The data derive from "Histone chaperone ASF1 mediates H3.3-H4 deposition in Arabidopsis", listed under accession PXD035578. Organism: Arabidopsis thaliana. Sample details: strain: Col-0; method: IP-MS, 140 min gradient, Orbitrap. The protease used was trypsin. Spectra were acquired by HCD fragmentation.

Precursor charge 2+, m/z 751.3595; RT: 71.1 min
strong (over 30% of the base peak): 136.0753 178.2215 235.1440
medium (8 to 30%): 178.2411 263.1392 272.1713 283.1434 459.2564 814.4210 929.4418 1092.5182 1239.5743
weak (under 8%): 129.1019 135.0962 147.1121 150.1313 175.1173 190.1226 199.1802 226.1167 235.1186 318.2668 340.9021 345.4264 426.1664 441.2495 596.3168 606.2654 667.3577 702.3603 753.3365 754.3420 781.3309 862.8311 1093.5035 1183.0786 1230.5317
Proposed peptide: YVFYDFAHPSQK
Estimated confidence: firm
Elemental formula: C73H96N16O19
Calculated mass: 1500.7038 Da
Bond coverage: 8 of 11
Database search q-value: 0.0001
Measured neutral mass: 1500.704 Da
Order taken from the database: Y1-V2, P9-Q11
Labelled peaks:
147.1121,y1
459.2564,y4
596.3168,y5
667.3577,y6
814.4210,y7
929.4418,y8
1092.5182,y9
1239.5743,y10
263.1392,b2
129.1019,y1-H2O
441.2495,y4-H2O
235.1440,a2
235.1186,internal-HP
426.1664,internal-FYD
136.0753,Imm-Y